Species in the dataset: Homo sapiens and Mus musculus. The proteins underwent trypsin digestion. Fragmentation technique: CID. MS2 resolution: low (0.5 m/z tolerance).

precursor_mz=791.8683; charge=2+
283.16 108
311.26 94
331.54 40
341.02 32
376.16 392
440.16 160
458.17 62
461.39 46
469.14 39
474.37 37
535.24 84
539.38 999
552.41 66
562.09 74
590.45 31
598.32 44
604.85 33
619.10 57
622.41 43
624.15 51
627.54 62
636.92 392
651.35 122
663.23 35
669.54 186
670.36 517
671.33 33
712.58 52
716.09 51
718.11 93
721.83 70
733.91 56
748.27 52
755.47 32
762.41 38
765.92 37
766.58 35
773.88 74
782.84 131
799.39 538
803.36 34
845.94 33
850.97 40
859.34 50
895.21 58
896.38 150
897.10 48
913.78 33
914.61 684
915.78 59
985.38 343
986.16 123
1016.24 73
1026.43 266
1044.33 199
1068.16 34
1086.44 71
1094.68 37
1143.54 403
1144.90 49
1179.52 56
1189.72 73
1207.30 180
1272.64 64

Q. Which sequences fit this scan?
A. FYEGTADEMYK(+229.16)
Certainty: firm

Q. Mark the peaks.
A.
376.16 y1+
539.38 y2+
670.36 y3+
799.39 y4+
914.61 y5+
985.38 y6+
1086.44 y7+
1143.54 y8+
1272.64 y9+
636.92 y9++
311.26 b2+
440.16 b3+
598.32 b5+
669.54 b6+
1044.33 b9+
1207.30 b10+
896.38 y5-H2O+
651.35 b6-H2O+
895.21 b8-H2O+
1026.43 b9-H2O+
283.16 a2+
469.14 a4+
782.84 p-H2O++
671.33 y3+ 13C
915.78 y5+ 13C

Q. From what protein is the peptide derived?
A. Hydroxyacylglutathione hydrolase, mitochondrial (Hagh, Q99KB8, Mus musculus), residues 193 to 203.